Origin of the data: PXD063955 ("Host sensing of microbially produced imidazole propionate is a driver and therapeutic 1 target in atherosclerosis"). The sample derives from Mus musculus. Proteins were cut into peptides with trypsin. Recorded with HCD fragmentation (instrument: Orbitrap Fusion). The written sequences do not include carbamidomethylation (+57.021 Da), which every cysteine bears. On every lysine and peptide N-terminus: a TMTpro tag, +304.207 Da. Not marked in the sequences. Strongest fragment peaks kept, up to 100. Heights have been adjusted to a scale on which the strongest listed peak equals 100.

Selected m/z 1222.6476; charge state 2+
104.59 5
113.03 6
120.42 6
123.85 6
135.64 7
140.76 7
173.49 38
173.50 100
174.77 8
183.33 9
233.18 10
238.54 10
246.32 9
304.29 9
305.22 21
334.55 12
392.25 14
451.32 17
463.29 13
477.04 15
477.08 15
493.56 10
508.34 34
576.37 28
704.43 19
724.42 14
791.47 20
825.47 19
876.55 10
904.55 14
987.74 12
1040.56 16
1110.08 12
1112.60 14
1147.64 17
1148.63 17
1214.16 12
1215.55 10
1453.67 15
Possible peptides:
- SALQSINEWASQTTDGK, firm
Elemental formula: C93[13C]14H172N24[15N]4O36
Calculated mass: 2443.2840 Da
Precursor mass error: -1.4 ppm
Explained intensity: 42%
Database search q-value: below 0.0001
Residues the ladder does not order: N7-E8, W9-A10, S11-Q12, T14-D15
Peak labels: 508.34 y2 | 576.37 b3 | 305.22 intact tag | 791.47 b5 | 704.43 b4 | 825.47 y5 | 1147.64 b8 | 451.32 y1 | 1040.56 y7 | 904.55 b6 | 392.25 b1 | 724.42 y4 | 463.29 b2 | 1214.16 prec-17^2+ | 876.55 a6